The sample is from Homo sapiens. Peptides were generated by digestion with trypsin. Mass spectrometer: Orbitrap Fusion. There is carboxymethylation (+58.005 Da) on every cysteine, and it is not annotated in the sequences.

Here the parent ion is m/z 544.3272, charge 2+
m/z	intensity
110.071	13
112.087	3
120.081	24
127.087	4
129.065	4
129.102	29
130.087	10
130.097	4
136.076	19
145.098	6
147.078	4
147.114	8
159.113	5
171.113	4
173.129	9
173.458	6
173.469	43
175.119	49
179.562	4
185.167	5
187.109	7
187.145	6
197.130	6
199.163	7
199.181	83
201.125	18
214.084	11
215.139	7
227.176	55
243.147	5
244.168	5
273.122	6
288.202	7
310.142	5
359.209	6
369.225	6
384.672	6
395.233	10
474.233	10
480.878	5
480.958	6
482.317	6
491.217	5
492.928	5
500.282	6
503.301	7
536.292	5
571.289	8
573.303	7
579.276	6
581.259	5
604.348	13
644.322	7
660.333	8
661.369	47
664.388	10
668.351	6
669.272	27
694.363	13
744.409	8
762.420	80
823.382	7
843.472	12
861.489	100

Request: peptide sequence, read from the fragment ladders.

Precursor at m/z 544.3272 and 2+, hence neutral mass 1086.640 Da.

From a start of water plus a proton (19.018), the y ions read from the C-terminal end:
y1 175.119: +156.101 = R
y? 503.301: +328.182 = an unresolved gap
y? 604.348: +101.047 = T
y? 661.369: +57.021 = G
y? 762.420: +101.051 = T
y? 861.489: +99.069 = V
MH+ - last y ion: 226.16 = a gap consistent with L/I + L/I

Putting the steps together: <226.16>VTGT<328.182>R. This is not a full sequence.

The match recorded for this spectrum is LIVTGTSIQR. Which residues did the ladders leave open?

- LI: calculated 226.168, observed 226.16
- SIQ: calculated 328.175, observed 328.182
Whole peptide: calculated 1086.640 Da, measured 1086.640.

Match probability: 99%
Peak annotations:
112.087  immonium R-NH3
173.129  int(VT-CO)
175.119  y1
199.181  a2
201.125  int(VT)
227.176  b2
503.301  y4
604.348  y5
661.369  y6
744.409  y7-H2O
762.420  y7
843.472  y8-H2O
861.489  y8